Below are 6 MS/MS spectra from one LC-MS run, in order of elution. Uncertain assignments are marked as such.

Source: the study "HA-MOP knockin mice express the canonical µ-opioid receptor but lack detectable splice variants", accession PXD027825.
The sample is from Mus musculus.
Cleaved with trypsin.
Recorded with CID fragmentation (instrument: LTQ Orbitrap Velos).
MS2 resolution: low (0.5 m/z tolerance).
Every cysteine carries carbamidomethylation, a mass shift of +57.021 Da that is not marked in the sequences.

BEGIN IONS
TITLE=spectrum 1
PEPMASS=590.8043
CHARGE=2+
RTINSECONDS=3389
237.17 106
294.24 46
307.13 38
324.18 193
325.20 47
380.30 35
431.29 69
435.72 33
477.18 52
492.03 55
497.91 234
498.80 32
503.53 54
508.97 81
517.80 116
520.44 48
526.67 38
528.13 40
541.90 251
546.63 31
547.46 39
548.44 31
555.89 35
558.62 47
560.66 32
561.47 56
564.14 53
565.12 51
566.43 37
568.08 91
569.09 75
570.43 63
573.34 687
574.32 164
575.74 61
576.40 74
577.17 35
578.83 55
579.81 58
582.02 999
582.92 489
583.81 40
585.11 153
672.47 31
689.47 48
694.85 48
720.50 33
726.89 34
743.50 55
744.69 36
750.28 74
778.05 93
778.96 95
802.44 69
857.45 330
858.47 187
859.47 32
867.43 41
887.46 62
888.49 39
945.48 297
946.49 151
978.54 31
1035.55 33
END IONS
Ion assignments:
294.24,y2 +FK
431.29,y3 +H
743.50,y6 +QAL
857.45,y7 +N
497.91,y8++ +H
324.18,b2 +WH
887.46,b7
517.80,b8++ +F
508.97,b8-H2O++
582.02,p-H2O++
858.47,y7 13C
888.49,b7 13C
Candidate: WHNQALHFK
Confidence: 99%

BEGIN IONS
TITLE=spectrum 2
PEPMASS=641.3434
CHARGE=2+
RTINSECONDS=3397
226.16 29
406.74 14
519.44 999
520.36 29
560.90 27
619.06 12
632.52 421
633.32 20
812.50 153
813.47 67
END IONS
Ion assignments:
812.50,y7
519.44,y9++ +PK
632.52,p-H2O++
813.47,y7 13C
Candidate: EDPKPQEGLLR
Confidence: 60%

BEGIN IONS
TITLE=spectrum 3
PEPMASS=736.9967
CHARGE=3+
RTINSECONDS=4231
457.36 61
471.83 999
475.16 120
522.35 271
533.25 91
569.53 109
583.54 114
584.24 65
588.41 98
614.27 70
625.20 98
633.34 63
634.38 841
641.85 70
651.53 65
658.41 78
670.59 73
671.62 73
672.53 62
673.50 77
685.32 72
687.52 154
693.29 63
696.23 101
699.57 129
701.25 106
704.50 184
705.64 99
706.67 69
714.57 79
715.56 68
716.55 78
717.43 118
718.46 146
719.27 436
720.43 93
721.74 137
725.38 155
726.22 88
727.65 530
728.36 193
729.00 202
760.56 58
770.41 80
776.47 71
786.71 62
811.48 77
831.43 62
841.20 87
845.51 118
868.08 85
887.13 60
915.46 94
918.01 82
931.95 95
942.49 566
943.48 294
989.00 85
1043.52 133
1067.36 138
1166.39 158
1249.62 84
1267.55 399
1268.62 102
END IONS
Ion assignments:
475.16,y4
588.41,y5 +I
717.43,y6 +E
845.51,y8 +GA
942.49,y9 +P
471.83,y9++
1043.52,y10 +T
522.35,y10++
760.56,y14++
1067.36,b9
1166.39,b10 +V
1267.55,b11 +T
634.38,b11++
811.48,b15++
868.08,b16++ +I
931.95,b17++ +Q
457.36,y4-H2O
770.41,y7-H2O
831.43,y15-H2O++
943.48,y9 13C
1268.62,b11 13C
Candidate: ITAEDCTM(ox)EVTPGAEIQDGR
Confidence: 90%

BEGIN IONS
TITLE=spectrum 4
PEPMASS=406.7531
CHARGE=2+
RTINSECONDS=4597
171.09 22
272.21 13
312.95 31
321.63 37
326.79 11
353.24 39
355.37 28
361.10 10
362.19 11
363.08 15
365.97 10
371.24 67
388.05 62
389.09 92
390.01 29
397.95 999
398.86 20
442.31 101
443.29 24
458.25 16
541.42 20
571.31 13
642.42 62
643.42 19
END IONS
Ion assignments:
371.24,y3 +PVR
642.42,y6 +ALS
321.63,y6++
171.09,b1 +(ac)-K
355.37,b3 +AL
442.31,b4 +S
353.24,y3-H2O
397.95,p-H2O++
443.29,b4 13C
643.42,y6 13C
Candidate: (ac)-KALSPVR
Confidence: 90%

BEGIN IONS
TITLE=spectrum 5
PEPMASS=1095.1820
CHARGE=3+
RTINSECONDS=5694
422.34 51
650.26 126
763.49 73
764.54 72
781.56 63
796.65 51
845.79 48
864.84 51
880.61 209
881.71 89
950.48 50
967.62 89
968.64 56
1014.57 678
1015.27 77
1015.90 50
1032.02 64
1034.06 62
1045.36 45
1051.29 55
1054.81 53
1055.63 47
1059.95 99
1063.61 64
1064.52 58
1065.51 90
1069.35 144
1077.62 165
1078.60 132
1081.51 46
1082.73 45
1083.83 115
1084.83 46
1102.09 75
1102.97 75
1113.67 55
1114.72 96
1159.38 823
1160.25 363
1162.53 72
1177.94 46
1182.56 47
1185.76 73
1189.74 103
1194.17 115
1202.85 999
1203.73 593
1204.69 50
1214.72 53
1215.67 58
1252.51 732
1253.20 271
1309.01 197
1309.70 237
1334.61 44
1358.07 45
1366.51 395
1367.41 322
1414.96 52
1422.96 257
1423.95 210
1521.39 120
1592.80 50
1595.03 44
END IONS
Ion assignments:
1162.53,y10
1334.61,y12 +GD
845.79,y15++ +VEQ
1102.09,y20++
1159.38,y21++ +N
1202.85,y22++ +S
1252.51,y23++ +V
1309.01,y24++ +I
1366.51,y25++ +D
1422.96,y26++ +L
1014.57,y28+++ +PV
781.56,b7
880.61,b8 +V
967.62,b9 +S
1081.51,b10 +N
422.34,b4-H2O
650.26,b6-H2O
763.49,b7-H2O
950.48,b9-NH3
1063.61,b10-H2O
968.64,b9 13C
Candidate: ENPVLDIVSNPEQSAVEQGDSNSSFNEHLK
Confidence: 90%

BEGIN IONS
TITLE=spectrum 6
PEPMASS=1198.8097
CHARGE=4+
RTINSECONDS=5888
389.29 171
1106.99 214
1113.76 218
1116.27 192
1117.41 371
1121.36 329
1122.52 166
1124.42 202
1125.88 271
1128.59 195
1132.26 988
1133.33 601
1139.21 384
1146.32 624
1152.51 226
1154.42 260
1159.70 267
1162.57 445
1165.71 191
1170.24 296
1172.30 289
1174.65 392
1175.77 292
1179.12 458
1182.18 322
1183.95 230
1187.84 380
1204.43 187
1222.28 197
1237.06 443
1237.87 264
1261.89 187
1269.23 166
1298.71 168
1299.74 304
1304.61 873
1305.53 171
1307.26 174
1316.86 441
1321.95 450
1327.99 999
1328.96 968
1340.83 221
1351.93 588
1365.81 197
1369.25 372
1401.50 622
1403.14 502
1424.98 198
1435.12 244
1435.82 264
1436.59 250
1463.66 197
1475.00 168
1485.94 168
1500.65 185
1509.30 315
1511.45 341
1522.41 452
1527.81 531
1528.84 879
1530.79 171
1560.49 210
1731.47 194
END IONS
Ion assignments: no ion series assigned
Candidate: unassigned